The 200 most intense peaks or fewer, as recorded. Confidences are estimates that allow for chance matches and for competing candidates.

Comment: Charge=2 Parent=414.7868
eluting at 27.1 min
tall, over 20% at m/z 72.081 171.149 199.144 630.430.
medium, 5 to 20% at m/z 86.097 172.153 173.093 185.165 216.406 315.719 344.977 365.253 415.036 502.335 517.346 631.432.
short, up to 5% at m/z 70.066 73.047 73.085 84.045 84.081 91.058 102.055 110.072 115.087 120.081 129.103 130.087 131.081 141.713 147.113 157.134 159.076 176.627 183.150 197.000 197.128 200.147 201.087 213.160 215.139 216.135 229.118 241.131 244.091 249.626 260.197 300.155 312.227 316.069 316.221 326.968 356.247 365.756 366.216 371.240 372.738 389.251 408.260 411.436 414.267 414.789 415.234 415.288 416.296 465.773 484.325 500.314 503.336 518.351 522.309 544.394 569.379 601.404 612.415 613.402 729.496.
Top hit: VVITRLK
P(correct): 99%
Modified residues: none
Calculated mass: 827.5593 Da
Cleavages seen: 5 of 6
Measured neutral mass: 827.559 Da
Ion assignments: 147.113 y1 +K | 260.197 y2 +L | 517.346 y4 +TR | 630.430 y5 +I | 315.719 y5^2+ | 729.496 y6 +V | 365.253 y6^2+ | 199.144 b2 +VV | 312.227 b3 +I | 569.379 b5 +TR | 129.103 y1-18 | 130.087 y1-17 | 500.314 y4-17 | 612.415 y5-18 | 613.402 y5-17 | 356.247 y6-18^2+ | 171.149 a2 | 414.789 precursor^2+ | 185.165 VI-28 internal | 197.128 IT-18 internal | 213.160 VI internal | 215.139 IT internal | 371.240 ITR internal | 484.325 ITRL internal | 72.081 imm V | 84.081 imm K-17 | 86.097 imm L/I | 73.085 imm V iso1 | 172.153 a2 iso1 | 200.147 b2 iso1 | 316.221 y5^2+ iso1 | 365.756 y6^2+ iso1 | 415.288 precursor^2+ iso1 | 518.351 y4 iso1 | 631.432 y5 iso1

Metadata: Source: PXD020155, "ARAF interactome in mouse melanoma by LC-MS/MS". The sample was obtained from Mus musculus. Sample details: strain: NRAS-mutated mouse melanoma cells; material: cultured melanoma cells; medium: HAM F-12 with 10% fetal bovine serum; extract: anti-ARAF immunoprecipitation, on-bead tryptic digest. Digestion of the proteins employed trypsin. Spectra were recorded on Q Exactive HF-X using HCD fragmentation.